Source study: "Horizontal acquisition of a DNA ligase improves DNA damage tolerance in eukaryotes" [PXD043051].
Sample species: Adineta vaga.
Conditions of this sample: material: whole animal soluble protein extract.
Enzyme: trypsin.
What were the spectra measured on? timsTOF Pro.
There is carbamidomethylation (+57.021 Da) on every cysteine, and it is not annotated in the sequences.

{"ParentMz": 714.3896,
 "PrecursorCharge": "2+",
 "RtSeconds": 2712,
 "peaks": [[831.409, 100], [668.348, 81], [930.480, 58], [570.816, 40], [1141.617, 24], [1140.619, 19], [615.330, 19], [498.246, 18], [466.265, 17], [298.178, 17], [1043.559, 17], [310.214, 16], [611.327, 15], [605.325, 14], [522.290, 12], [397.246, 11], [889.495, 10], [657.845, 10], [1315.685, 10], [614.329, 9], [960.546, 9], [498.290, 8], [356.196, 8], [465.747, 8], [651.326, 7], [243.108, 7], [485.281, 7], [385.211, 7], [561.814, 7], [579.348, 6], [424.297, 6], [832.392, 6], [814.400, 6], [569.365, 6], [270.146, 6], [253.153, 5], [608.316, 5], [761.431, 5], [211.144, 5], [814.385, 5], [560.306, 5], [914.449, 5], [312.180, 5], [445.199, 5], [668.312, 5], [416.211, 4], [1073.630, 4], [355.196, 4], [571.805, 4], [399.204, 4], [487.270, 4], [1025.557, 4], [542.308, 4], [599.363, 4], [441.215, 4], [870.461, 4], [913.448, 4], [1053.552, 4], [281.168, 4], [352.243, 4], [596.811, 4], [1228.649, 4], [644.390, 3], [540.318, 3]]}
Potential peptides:
  LSSPLVYGLGEHR 99%
Formula: C64H102N18O19 | Error: +5.4 ppm | Bonds covered: 11 of 12
Peak labels: y2 at 312.18; y3 at 441.22; y4 at 498.25; y5 at 611.33; y6 at 668.35; y7 at 831.41; y7(2+) at 416.21; y8 at 930.48; y8(2+) at 465.75; y9 at 1043.56; y9(2+) at 522.29; y10 at 1140.62; y10(2+) at 570.82; y11(2+) at 614.33; y12(2+) at 657.85; b4 at 385.21; b5 at 498.29; y6-17 at 651.33; y7-17 at 814.39; y8-17 at 913.45; y9-18 at 1025.56; y10-18(2+) at 561.81; y11-18(2+) at 605.33; b3-18 at 270.15; b6-18 at 579.35; PL internal at 211.14; SPL internal at 298.18; PLV internal at 310.21; SPLV internal at 397.25; y10 13C at 1141.62